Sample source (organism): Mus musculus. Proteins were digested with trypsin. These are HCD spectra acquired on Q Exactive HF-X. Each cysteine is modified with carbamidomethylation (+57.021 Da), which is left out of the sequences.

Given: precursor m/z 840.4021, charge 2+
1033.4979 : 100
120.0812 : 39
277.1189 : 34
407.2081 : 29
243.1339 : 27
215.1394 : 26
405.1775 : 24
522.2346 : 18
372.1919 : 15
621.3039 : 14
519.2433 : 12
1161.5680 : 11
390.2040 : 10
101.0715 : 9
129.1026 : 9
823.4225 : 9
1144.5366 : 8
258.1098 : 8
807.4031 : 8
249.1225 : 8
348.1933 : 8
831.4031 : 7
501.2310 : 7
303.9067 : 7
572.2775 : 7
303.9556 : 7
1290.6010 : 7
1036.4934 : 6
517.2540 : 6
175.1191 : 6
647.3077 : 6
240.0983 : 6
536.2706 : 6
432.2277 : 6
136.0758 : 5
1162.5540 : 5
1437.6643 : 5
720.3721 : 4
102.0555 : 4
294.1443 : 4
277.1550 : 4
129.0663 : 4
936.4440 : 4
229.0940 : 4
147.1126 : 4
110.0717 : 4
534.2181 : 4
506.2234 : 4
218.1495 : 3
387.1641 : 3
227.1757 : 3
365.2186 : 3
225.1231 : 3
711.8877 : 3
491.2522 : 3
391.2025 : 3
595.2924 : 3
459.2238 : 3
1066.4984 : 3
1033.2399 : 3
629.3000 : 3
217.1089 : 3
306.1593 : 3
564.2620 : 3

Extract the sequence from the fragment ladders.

Since the precursor at m/z 840.4021 has charge 2+, its neutral mass is 1678.790 Da.

Starting from water plus a proton (19.018), the y series reads from the C-terminus:
y1 175.1191: +156.1013 = R
y2 306.1593: +131.0402 = M
y3 407.2081: +101.0488 = T
y4 522.2346: +115.0265 = possibly D
y5 621.3039: +99.0693 = V
y6 720.3721: +99.0682 = V
y7 807.4031: +87.0310 = S
y8 936.4440: +129.0409 = E
y9 1033.4979: +97.0539 = P
y10 1161.5680: +128.0701 = Q
y11 1290.6010: +129.0330 = E
y12 1437.6643: +147.0633 = F
From the end of the y ladder to the whole peptide (MH+): 242.13 = perhaps E + L/I, or K + N (order unknown)

In the b series, reading runs from the N-terminus and begins at a proton (1.007):
b2 243.1339: +242.1266 = perhaps E + L/I, or K + N (order unknown)
b3 390.2040: +147.0701 = F
b4 519.2433: +129.0393 = E
b5 647.3077: +128.0644 = Q

Result: <gap 242.1266>FEQPESVV<gap 115.0265>TMR, incomplete where a mass is shown.

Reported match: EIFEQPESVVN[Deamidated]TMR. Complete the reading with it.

- EI: calculated 242.127, observed 242.1266
- N[Deamidated]: calculated 115.027, observed 115.0265
Its calculated mass is 1678.787 Da, and the precursor gives 1678.790.

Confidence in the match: confident
Annotation: [(101.0715, "imm Q"), (102.0555, "a1"), (120.0812, "imm F"), (175.1191, "y1"), (215.1394, "a2"), (225.1231, "b2-H2O"), (240.0983, "internal EQ-H2O"), (243.1339, "b2"), (249.1225, "internal FE-CO"), (258.1098, "internal EQ"), (277.1189, "internal FE"), (306.1593, "y2"), (372.1919, "b3-H2O"), (387.1641, "internal FEQ-H2O"), (390.2040, "b3"), (405.1775, "internal FEQ"), (407.2081, "y3"), (491.2522, "a4"), (501.2310, "b4-H2O"), (517.2540, "y9²⁺"), (519.2433, "b4"), (522.2346, "y4"), (572.2775, "y10-H2O²⁺"), (621.3039, "y5"), (629.3000, "b5-H2O"), (647.3077, "b5"), (720.3721, "y6"), (807.4031, "y7"), (831.4031, "precursor-H2O²⁺"), (936.4440, "y8"), (1033.4979, "y9"), (1144.5366, "y10-NH3"), (1161.5680, "y10"), (1290.6010, "y11"), (1437.6643, "y12")]